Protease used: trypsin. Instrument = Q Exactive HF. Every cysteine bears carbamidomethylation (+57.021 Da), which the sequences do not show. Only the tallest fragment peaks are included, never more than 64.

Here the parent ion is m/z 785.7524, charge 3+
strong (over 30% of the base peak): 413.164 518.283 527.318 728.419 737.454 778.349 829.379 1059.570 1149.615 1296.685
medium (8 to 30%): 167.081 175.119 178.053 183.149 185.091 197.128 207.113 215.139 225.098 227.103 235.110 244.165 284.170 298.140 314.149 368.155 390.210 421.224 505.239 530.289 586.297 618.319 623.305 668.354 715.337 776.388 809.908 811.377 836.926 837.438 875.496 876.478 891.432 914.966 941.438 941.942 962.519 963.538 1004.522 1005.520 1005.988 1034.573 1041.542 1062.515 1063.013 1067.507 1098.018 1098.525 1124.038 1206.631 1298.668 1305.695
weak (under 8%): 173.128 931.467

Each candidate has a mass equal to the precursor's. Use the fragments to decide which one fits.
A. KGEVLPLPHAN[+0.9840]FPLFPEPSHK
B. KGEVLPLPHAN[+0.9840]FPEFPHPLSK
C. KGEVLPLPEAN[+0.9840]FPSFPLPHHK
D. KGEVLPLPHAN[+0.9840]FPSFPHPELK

Final answer: C, KGEVLPLPEAN[+0.9840]FPSFPLPHHK.

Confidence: 0.98
Assigned peaks: y(9) (1059.570), b(7) (737.454), y(6) (728.419), b(11) (1149.615), y(4) (518.283), int PEAN[+0.9840] (413.164), b(12) (1296.685), b(5) (527.318), y(8) (962.519), b(9) (963.538), y(9)^2+ (530.289), y(2) (284.170), int PE (227.103), y(7) (875.496), int PS (185.091), y(14)^2+ (809.908), b(3)-NH3 (298.140), int PLPEAN[+0.9840] (623.305), y(9)-H2O (1041.542), y(10) (1206.631), b(10) (1034.573), int PS-H2O (167.081), y(3) (421.224), y(16)^2+ (914.966)